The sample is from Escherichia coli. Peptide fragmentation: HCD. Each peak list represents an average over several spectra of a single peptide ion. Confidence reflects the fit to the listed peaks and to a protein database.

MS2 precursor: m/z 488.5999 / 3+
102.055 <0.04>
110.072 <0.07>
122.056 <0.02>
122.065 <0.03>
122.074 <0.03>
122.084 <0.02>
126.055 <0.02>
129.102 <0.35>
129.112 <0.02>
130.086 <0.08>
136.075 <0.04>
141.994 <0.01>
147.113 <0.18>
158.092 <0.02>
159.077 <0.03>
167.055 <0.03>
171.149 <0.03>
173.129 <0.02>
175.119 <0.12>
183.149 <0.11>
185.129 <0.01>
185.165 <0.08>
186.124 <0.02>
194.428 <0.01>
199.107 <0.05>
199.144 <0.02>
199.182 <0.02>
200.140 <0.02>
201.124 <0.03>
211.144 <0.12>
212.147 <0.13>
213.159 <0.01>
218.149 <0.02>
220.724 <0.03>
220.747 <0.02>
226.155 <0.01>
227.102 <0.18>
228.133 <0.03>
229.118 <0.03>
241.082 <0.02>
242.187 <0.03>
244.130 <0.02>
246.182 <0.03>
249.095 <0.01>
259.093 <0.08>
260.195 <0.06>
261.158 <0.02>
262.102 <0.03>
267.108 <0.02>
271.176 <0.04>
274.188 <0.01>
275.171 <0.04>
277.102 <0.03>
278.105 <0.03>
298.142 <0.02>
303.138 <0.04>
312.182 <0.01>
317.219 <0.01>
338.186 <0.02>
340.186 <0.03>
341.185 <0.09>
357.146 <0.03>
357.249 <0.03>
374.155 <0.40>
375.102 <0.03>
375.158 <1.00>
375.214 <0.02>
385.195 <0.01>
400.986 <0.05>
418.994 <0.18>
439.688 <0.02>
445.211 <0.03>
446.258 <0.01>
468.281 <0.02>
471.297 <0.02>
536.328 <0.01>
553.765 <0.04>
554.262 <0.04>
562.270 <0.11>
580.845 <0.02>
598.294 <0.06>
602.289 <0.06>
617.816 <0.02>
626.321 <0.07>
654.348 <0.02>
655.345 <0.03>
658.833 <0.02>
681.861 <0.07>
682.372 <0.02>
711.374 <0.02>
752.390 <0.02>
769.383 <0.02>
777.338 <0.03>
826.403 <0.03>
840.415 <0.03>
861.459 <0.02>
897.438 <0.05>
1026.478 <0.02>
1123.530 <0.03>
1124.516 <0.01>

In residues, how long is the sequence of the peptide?
A total of 14 residues.

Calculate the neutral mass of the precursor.
Multiplying (m/z − 1.00728) by 3 gives a neutral mass of 1462.778 Da.

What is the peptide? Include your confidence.
1) VLKPEAGN[Deamidated]AEHAVK	99%

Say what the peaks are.
* 102.055 = Imm-E
* 110.072 = Imm-H
* 129.102 = y1-H2O
* 130.086 = y1-NH3
* 147.113 = y1
* 185.165 = a2
* 211.144 = b4-NH3++
* 213.159 = b2
* 246.182 = y2
* 275.171 = b5-H2O++
* 317.219 = y3
* 385.195 = y7++
* 553.765 = y11-NH3++
* 554.262 = y11-NH3++ isotope
* 562.270 = y11++
* 617.816 = y12-NH3++
* 626.321 = y12++
* 654.348 = y6
* 769.383 = y7
* 826.403 = y8
* 897.438 = y9
* 1026.478 = y10
* 1123.530 = y11
* 1124.516 = y11 isotope